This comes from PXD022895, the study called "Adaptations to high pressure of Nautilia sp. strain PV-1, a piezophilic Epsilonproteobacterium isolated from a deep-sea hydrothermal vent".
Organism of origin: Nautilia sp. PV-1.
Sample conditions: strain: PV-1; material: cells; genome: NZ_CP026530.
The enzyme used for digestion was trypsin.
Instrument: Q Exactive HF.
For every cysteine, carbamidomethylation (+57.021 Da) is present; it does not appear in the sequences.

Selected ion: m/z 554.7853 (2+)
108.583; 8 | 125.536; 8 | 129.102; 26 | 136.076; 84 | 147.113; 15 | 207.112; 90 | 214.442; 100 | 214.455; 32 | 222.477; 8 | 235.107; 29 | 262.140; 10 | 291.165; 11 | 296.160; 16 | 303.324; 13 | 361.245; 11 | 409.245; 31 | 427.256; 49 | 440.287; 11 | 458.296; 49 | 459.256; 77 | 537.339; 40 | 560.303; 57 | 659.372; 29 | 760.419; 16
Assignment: AYNTVTPASGK (99%)
Chemical formula: C48H77N13O17; Monoisotopic mass: 1107.5560 Da; Error: +0.0 ppm; Cleavages seen: 7 of 10; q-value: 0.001; Stretches of unproven order: A1-Y2, P7-A8, S9-G10
Interpreted peaks:
129.102  y1-H2O
136.076  imm(Y)
147.113  y1
207.112  a2
235.107  b2
291.165  y3
459.256  y5
560.303  y6
659.372  y7
760.419  y8